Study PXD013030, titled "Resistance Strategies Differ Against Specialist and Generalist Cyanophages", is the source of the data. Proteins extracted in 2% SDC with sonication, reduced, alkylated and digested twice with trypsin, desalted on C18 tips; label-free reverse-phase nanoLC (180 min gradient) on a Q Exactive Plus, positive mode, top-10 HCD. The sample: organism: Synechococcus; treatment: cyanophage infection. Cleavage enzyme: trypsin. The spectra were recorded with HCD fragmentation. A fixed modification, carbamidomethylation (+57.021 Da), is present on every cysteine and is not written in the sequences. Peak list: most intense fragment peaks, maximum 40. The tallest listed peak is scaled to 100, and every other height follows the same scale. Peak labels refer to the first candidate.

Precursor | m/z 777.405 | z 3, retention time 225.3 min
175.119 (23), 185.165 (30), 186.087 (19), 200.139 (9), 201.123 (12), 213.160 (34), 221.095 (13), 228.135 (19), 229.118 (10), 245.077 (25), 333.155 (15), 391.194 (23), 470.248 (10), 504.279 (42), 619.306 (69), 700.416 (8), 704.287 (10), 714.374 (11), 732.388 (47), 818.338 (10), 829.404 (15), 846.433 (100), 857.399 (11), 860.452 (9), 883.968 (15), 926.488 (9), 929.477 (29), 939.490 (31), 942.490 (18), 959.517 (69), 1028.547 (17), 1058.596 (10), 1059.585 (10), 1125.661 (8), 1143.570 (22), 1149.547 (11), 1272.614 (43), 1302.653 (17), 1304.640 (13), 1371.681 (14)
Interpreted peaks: y1 = 175.119; y3 = 391.194; y4 = 504.279; y5 = 619.306; y6 = 732.388; y7 = 846.433; y8 = 959.517; y9 = 1058.596; y11 = 1302.653; b2 = 213.160; b9 = 929.477; b10 = 1028.547; b11 = 1143.570; b12 = 1272.614; b13 = 1371.681; y6-H2O = 714.374; y7-NH3 = 829.404; y8-NH3 = 942.490; a2 = 185.165; int. LN-CO = 200.139; int. LS = 201.123; int. LN = 228.135; int. EV = 229.118; int. DE = 245.077; int. PYNDVD = 704.287
Call: IVLGGPYNDVDEVLNLDLSER
Chance of being right: 0.99
Modifications: none
Calculated mass: 2329.1802 Da
Explained intensity: 79%
Bond coverage: 12 of 20
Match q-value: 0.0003
Residues the ladder does not order: I1-V2, L3-D9, S19-E20